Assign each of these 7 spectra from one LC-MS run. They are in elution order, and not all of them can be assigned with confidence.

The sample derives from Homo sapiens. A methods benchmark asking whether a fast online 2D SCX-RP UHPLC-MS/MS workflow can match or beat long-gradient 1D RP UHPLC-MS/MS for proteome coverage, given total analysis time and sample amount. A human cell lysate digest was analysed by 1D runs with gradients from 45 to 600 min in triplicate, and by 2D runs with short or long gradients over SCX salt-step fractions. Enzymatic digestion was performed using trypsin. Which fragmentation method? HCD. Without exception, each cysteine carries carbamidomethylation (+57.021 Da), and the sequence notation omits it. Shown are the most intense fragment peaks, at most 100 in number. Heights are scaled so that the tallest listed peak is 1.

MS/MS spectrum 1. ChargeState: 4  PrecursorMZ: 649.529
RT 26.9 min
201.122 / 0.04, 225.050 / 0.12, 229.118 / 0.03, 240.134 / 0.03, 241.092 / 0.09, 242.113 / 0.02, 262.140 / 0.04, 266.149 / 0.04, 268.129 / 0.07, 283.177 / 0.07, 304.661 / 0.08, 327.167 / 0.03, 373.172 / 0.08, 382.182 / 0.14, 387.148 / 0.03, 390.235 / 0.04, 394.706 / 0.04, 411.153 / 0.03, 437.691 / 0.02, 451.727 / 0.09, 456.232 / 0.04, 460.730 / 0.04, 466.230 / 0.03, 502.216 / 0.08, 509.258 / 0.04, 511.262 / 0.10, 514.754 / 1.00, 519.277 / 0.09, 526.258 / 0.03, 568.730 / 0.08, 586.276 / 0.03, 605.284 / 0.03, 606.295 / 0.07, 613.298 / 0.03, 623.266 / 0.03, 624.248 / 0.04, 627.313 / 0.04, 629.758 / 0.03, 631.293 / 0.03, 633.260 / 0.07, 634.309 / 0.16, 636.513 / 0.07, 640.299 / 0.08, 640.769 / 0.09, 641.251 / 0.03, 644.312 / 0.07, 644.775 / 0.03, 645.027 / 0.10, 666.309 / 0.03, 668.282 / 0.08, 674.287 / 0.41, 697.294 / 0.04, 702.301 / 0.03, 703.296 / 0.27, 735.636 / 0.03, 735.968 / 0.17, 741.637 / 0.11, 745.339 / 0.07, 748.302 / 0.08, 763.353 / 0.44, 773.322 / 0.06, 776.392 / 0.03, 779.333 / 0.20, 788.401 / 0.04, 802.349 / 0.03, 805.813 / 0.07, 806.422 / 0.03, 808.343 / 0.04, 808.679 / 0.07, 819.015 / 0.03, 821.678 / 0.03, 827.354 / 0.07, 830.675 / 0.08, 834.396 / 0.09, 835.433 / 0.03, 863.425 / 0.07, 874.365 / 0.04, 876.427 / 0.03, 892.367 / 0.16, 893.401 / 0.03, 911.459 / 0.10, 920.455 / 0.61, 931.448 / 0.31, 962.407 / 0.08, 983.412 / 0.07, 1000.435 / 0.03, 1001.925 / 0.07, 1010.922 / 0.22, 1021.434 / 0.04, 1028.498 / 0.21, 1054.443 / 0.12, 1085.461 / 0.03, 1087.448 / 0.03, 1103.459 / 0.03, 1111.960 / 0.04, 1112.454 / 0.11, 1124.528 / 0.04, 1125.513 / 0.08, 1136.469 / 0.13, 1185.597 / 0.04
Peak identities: 262.140 y2, 390.235 y3, 519.277 y4, 634.309 y5, 763.353 y6, 382.182 y6++, 1021.434 y8, 1136.469 y9, 568.730 y9++, 633.260 y10++, 748.302 y12++, 805.813 y13++, 962.407 y16++, 1010.922 y17++, 674.287 y17+++, 1054.443 y18++, 703.296 y18+++, 1111.960 y19++, 741.637 y19+++, 779.333 y20+++, 808.343 y21+++, 827.354 y22+++, 373.172 b4, 745.339 y6-H2O, 874.365 y7-H2O, 437.691 y7-H2O++, 502.216 y8-H2O++, 624.248 y10-H2O++, 1001.925 y17-H2O++, 1103.459 y19-NH3++, 645.027 precursor-H2O++++, 242.113 int. SPG, 283.177 int. PGK, 627.313 int. PGKQDT, 808.679 y21+++ 13C, 1112.454 y19++ 13C
Peptide call: N[Deamidated]GSLDSPGKQDTEEDEEEDEKDK
Posterior probability: 0.50
Not ruled out: NGSLDSPGKQDTEEDEEEDEKDK via the M+1 peak, probability 0.45
Either deamidation, or the instrument picked a heavier isotope.

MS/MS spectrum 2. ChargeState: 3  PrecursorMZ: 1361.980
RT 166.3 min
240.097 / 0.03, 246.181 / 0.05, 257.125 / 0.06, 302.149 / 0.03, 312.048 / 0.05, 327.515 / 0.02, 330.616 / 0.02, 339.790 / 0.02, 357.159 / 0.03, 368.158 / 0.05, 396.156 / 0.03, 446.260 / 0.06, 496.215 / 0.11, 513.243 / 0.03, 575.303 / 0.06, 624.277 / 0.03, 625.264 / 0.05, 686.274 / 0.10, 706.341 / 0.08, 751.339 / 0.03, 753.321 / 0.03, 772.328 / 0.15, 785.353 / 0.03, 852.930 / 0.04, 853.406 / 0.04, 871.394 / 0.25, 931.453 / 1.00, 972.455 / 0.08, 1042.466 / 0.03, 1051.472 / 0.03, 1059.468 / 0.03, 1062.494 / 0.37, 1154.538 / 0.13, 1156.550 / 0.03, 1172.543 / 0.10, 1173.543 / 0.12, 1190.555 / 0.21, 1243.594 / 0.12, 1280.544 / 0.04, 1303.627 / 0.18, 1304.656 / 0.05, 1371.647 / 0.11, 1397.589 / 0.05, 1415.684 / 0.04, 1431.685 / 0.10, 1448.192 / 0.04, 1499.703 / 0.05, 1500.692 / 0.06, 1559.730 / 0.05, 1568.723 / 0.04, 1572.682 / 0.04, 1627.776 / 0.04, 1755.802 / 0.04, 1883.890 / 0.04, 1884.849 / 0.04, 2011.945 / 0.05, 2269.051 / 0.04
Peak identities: 246.181 y2, 446.260 y4, 575.303 y5, 706.341 y6, 931.453 y8, 1062.494 y9, 1190.555 y10, 1303.627 y11, 1431.685 y12, 1559.730 y13, 496.215 b4, 625.264 b5, 772.328 b6, 871.394 b7, 972.455 b8, 1059.468 b9, 1172.543 b10, 1243.594 b11, 1371.647 b12, 1499.703 b13, 1627.776 b14, 1755.802 b15, 1883.890 b16, 2011.945 b17, 1173.543 y10-NH3, 240.097 b4-NH3++, 1042.466 b9-NH3, 1154.538 b10-H2O, 257.125 int. QQ, 357.159 int. QMP, 513.243 int. QQQQ
Peptide call: TQHEEFVTSLAQQQQQQQQQQQQLQMPQMEAEVK via the M+1 peak
Posterior probability: 0.25
Not ruled out: TQHEEFVTSLAQQQQQQQQ[Deamidated]QQQQLQMPQMEAEVK, probability 0.25; TQHEEFVTSLAQQQQQQQ[Deamidated]QQQQQLQMPQMEAEVK, probability 0.20; TQHEEFVTSLAQQQQQQQQQ[Deamidated]QQQLQMPQMEAEVK, probability 0.05

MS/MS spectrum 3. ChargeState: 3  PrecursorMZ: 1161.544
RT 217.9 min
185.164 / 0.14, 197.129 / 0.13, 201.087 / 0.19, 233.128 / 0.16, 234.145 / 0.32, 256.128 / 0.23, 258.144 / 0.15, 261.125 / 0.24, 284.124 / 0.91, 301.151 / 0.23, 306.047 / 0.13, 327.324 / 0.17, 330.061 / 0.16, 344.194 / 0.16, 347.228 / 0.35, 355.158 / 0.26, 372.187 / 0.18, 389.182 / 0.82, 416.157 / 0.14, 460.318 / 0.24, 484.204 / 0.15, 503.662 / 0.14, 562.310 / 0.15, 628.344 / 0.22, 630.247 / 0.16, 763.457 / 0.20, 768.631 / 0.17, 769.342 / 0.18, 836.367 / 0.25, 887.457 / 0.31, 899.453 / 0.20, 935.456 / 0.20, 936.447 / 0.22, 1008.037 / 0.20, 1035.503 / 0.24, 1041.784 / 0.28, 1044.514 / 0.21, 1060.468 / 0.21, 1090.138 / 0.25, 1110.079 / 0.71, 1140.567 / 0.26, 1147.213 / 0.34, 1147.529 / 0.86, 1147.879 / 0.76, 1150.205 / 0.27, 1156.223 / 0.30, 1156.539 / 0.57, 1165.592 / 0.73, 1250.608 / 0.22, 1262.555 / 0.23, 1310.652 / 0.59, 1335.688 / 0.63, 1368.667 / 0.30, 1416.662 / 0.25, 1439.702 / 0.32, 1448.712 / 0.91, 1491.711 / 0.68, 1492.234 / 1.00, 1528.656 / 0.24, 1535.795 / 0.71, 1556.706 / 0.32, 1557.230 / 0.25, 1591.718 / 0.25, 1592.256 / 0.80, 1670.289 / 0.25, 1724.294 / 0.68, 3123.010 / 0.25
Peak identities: 234.145 y2, 347.228 y3, 460.318 y4, 1335.688 y15, 1535.795 y17, 887.457 y19++, 1008.037 y21++, 1110.079 y23++, 1310.652 y26++, 1491.711 y29++, 1591.718 y31++, 301.151 b2, 372.187 b3, 1165.592 y24-NH3++, 1439.702 y28-NH3++, 284.124 b2-NH3, 355.158 b3-NH3, 484.204 b4-NH3, 503.662 b8-NH3++, 344.194 a3, 258.144 int. SLG
Peptide call: [Carbamyl]-KEAESCDCLQGFQLTHSLGGGTGSGMGTLLLSK
Posterior probability: 0.45
Not ruled out: [Carbamyl]-KEAESCDCLQGFQLTHSLGGGTGSGMGTLLISK, probability 0.45
The I/L forms fit the peaks equally well.

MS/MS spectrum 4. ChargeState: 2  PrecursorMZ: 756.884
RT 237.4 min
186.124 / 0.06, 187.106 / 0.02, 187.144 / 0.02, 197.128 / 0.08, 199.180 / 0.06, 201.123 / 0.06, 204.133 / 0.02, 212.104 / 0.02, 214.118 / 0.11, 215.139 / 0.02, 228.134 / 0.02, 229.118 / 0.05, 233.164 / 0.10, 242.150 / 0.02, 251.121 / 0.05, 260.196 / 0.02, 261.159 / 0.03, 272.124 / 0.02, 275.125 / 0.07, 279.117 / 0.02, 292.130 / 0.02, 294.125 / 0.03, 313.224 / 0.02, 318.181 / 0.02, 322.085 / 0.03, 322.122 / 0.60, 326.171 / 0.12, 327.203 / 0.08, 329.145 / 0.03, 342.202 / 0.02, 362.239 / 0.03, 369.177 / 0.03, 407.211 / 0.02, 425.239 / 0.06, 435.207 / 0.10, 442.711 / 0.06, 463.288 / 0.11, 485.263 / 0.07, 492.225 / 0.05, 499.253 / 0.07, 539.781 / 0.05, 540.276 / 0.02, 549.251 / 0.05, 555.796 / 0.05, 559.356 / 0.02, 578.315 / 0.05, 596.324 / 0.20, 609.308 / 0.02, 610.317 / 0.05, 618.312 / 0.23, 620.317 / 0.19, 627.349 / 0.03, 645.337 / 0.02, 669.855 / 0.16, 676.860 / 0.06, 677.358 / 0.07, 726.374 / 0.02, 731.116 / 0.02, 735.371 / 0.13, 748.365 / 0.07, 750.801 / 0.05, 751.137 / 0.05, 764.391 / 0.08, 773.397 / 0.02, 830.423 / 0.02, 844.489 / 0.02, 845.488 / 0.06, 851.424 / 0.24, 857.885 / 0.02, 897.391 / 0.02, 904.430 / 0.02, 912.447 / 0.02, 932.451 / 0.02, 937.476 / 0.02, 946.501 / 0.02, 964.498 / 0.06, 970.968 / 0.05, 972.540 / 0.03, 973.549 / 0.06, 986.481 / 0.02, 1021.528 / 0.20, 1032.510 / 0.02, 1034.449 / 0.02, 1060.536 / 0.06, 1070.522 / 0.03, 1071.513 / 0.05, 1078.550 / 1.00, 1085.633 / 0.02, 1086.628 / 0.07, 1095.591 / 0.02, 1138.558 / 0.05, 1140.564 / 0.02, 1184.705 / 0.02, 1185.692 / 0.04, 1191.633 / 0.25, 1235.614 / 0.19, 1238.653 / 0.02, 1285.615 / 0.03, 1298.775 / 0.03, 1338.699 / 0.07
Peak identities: 362.239 y3, 463.288 y4, 578.315 y5, 764.391 y6, 851.424 y7, 964.498 y8, 1021.528 y9, 1078.550 y10, 539.781 y10++, 1191.633 y11, 596.324 y11++, 1338.699 y12, 669.855 y12++, 322.122 b2, 435.207 b3, 492.225 b4, 549.251 b5, 946.501 y8-H2O, 1060.536 y10-H2O, 294.125 a2, 407.211 a3, 748.365 precursor-NH3++, 201.123 int. LS, 228.134 int. IGG, 233.164 int. FI-CO, 261.159 int. FI, 318.181 int. FIG
Peptide call: [Carbamyl]-MFIGGLSWDTSKK
Posterior probability: 0.99
Not ruled out: none found
Explained intensity: 53%
Backbone bonds with an ion: 10 of 12
Order not shown by the fragments: S11-K13

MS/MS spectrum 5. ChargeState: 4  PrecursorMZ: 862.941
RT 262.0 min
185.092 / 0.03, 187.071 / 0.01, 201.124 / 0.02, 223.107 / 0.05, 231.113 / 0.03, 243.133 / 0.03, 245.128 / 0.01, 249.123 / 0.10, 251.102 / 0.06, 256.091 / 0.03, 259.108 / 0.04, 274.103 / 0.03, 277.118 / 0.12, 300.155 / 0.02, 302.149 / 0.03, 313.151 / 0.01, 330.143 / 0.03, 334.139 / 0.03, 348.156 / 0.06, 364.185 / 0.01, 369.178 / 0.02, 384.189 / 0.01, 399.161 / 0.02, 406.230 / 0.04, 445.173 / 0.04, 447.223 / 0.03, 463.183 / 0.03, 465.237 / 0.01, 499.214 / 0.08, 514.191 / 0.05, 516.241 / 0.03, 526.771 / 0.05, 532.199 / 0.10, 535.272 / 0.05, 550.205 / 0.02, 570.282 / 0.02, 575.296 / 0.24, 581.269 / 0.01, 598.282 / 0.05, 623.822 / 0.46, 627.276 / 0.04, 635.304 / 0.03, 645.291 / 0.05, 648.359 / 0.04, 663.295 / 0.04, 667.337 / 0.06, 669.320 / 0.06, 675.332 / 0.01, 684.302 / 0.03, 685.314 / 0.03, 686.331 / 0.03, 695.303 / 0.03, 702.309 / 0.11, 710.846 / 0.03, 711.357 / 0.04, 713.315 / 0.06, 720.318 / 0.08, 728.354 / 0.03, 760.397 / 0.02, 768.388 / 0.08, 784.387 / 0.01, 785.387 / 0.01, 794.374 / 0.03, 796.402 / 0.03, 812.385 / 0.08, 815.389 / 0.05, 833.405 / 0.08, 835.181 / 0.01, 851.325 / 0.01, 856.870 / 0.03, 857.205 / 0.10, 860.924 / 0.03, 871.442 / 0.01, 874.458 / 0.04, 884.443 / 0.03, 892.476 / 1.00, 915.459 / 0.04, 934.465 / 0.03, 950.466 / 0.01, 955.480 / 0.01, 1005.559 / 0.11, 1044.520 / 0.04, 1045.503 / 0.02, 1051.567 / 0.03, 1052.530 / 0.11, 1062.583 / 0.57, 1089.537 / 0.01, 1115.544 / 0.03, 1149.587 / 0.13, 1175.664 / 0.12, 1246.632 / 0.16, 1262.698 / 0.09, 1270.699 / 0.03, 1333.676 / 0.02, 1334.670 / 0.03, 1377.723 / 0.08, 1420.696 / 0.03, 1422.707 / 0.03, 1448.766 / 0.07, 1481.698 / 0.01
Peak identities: 406.230 y4, 535.272 y5, 648.359 y6, 892.476 y8, 1005.559 y9, 1062.583 y10, 1175.664 y11, 1262.698 y12, 1377.723 y13, 1448.766 y14, 796.402 b21+++, 934.465 b25+++, 201.124 y2-NH3, 874.458 y8-H2O, 702.309 b6-NH3, 465.237 b8-NH3++, 256.091 int. ADS-H2O, 274.103 int. ADS, 330.143 int. EFA-H2O, 334.139 int. FAD, 348.156 int. EFA, 463.183 int. EFAD, 675.332 int. PFLETS
Peptide call: CDLTTKKVVDYTTAKEFADSLGIPFLETSAK
Posterior probability: 0.90
Not ruled out: none found
Explained intensity: 41%
Backbone bonds with an ion: 10 of 30
Order not shown by the fragments: C1-F17, P24-F25, T28-K31

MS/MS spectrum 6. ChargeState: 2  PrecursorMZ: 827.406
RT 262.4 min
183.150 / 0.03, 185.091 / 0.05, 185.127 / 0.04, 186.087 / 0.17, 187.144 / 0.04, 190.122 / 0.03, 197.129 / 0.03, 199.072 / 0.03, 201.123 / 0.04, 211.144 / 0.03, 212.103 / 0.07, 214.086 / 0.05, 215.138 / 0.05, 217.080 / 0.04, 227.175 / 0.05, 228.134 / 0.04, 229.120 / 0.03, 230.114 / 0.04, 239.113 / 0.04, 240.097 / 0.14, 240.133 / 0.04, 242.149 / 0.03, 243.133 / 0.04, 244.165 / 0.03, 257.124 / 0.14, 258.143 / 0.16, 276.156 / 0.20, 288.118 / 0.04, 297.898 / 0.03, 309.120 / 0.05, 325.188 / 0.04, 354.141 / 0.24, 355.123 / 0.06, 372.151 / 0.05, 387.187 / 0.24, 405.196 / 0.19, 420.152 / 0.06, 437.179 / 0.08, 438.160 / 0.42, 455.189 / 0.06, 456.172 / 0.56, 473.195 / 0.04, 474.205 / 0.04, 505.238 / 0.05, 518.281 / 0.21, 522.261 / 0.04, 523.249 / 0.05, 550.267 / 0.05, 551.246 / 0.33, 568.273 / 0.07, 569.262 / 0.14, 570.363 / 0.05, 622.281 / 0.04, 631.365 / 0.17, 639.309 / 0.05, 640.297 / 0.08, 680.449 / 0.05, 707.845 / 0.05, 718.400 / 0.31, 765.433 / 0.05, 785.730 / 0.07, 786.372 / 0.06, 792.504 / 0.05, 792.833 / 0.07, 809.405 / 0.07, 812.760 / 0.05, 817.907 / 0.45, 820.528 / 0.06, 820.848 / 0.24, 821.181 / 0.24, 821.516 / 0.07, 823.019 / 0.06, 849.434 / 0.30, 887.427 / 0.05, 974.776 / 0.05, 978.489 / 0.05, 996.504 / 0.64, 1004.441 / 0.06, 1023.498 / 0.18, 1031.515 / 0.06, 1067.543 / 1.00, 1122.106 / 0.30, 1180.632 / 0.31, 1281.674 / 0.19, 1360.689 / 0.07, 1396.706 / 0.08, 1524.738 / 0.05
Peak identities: 276.156 y2, 405.196 y3, 518.281 y4, 631.365 y5, 718.400 y6, 849.434 y7, 996.504 y8, 1067.543 y9, 1180.632 y10, 1281.674 y11, 1396.706 y12, 186.087 b2, 257.124 b3, 372.151 b4, 473.195 b5, 258.143 y2-H2O, 387.187 y3-H2O, 978.489 y8-H2O, 239.113 b3-H2O, 240.097 b3-NH3, 354.141 b4-H2O, 355.123 b4-NH3, 455.189 b5-H2O, 456.172 b5-NH3, 568.273 b6-H2O, 569.262 b6-NH3, 639.309 b7-H2O, 640.297 b7-NH3, 786.372 b8-H2O, 1004.441 b10-H2O, 817.907 precursor-H2O++, 185.127 int. LA, 187.144 int. TL-CO, 197.129 int. TL-H2O, 199.072 int. DT-H2O, 201.123 int. SL, 215.138 int. TL, 217.080 int. DT, 227.175 int. LL, 243.133 int. LE, 288.118 int. ADT
Peptide call: QGADTLAFMSLLEEK via the M+1 peak
Posterior probability: 0.90
Not ruled out: none found
Explained intensity: 65%
Backbone bonds with an ion: 12 of 14
Order not shown by the fragments: Q1-G2, E14-K15

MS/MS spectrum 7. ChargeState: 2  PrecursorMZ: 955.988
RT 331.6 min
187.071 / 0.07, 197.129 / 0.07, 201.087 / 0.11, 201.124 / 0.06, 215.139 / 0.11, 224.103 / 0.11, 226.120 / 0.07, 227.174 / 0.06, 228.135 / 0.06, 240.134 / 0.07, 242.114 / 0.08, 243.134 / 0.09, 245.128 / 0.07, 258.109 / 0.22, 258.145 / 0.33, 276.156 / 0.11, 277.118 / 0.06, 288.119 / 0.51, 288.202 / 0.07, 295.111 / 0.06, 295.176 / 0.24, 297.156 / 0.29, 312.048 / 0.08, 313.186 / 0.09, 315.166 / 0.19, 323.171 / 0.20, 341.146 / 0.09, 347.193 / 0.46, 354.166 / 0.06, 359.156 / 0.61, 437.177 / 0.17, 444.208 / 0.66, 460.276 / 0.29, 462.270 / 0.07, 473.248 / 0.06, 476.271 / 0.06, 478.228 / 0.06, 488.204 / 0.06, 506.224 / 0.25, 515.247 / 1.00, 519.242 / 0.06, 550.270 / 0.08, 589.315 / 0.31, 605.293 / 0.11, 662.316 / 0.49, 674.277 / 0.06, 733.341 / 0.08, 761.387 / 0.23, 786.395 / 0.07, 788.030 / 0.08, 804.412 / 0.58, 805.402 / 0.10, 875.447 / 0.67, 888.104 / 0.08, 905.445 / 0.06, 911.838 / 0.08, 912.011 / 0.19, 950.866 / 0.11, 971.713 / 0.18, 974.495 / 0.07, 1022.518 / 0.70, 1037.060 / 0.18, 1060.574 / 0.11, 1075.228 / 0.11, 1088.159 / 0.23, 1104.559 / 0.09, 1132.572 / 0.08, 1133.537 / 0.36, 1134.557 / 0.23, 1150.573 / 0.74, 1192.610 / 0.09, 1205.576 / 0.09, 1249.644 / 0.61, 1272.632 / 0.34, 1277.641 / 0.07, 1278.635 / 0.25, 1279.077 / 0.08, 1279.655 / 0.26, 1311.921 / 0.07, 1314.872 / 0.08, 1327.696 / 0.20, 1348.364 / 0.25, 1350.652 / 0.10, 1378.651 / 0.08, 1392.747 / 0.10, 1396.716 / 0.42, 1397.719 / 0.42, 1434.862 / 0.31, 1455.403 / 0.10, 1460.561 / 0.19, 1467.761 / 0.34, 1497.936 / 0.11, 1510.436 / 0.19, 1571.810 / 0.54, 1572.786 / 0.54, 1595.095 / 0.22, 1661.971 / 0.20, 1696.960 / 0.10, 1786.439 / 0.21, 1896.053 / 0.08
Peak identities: 276.156 y2, 347.193 y3, 460.276 y4, 589.315 y5, 804.412 y7, 875.447 y8, 1022.518 y9, 1150.573 y10, 1249.644 y11, 1396.716 y12, 1467.761 y13, 258.145 b2, 315.166 b3, 444.208 b4, 515.247 b5, 662.316 b6, 761.387 b7, 786.395 y7-H2O, 1132.572 y10-H2O, 1133.537 y10-NH3, 240.134 b2-H2O, 297.156 b3-H2O, 187.071 int. GE, 201.087 int. EA, 215.139 int. EL-CO, 228.135 int. VQ, 243.134 int. EL, 258.109 int. QE, 288.119 int. TGE, 359.156 int. TGEA, 1397.719 y12 13C
Peptide call: [Carbamyl]-ITGEAFVQFASQELAEK
Posterior probability: 0.99
Not ruled out: none found
Explained intensity: 54%
Backbone bonds with an ion: 13 of 16
Order not shown by the fragments: I1-T2, S11-Q12, E16-K17